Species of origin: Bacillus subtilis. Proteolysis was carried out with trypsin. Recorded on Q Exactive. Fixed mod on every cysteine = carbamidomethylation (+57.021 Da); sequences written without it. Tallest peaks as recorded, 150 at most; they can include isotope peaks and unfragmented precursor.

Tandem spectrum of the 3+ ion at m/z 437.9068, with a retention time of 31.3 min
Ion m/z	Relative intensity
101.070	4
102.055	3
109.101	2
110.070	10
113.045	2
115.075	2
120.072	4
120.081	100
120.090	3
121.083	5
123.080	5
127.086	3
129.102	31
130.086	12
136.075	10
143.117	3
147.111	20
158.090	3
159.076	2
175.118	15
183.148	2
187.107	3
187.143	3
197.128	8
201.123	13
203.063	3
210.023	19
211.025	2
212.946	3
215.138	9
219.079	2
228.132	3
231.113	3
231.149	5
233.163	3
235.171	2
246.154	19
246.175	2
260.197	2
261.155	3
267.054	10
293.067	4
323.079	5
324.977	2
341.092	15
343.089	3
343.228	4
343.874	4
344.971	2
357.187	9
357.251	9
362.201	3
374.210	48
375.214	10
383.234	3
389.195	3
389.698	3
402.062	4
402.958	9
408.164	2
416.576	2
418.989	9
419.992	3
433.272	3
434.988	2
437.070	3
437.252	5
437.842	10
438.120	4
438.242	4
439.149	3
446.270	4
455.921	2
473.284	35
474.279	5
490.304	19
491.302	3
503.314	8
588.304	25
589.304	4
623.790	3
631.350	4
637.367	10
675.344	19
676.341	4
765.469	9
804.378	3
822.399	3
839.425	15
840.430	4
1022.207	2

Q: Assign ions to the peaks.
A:
- 120.081: F immonium
- 374.210: y3
- 473.284: y4
- 588.304: y5
- 246.154: y2
- 675.344: y6
- 490.304: b4
- 839.425: b7
- 175.118: y1
- 637.367: b5
- 375.214: y3 iso1
- 357.187: y3-NH3
- 215.138: int TL
- 197.128: int TL-H2O
- 121.083: F immonium iso1
- 343.228: b3
- 840.430: b7 iso1
- 589.304: y5 iso1
- 101.070: Q immonium
- 203.063: int SD
- 822.399: y7
- 228.132: int VQ
- 187.143: int TL-CO
- 158.090: y1-NH3

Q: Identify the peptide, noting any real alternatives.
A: KTLFFSDVQAR
How sure: 0.99